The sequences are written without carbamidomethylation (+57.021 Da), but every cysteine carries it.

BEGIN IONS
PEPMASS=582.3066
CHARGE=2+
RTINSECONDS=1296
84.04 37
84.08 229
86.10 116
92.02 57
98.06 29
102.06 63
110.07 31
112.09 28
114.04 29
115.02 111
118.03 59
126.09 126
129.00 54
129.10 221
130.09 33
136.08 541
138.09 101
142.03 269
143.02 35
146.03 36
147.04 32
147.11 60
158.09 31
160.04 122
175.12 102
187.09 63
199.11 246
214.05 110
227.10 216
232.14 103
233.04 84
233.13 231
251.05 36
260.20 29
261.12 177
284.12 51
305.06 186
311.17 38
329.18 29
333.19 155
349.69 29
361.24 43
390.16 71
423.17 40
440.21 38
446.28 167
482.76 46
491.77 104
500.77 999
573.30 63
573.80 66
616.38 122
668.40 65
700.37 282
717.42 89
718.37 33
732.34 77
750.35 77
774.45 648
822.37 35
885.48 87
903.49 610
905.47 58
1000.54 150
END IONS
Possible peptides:
#1 YPEGTK[+42.0106]LTGR | 0.90
Mods: acetylation on K6
Molecular formula: C51H82N14O17
Theoretical neutral mass: 1162.5982 Da
Precursor mass error: +0.4 ppm
Intensity explained: 66%
Cleavages seen: 9 of 9
Marked peaks:
  84.04 immonium E-H2O
  86.10 immonium L/I
  102.06 immonium E
  112.09 immonium R-NH3
  126.09 immonium K(ac)-NH3
  136.08 immonium Y
  158.09 y1-NH3
  175.12 y1
  199.11 internal PE-CO
  227.10 internal PE
  232.14 y2
  233.13 a2
  261.12 b2
  284.12 internal PEG
  311.17 internal GTK[+42.0106]-H2O
  329.18 internal GTK[+42.0106]
  333.19 y3
  390.16 b3
  446.28 y4
  491.77 y9-H2O++
  500.77 y9++
  573.30 prec-H2O++
  573.80 prec-NH3++
  616.38 y5
  717.42 y6
  774.45 y7
  885.48 y8-H2O
  903.49 y8
  1000.54 y9

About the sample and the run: Digestion: trypsin. The fragmentation method was HCD.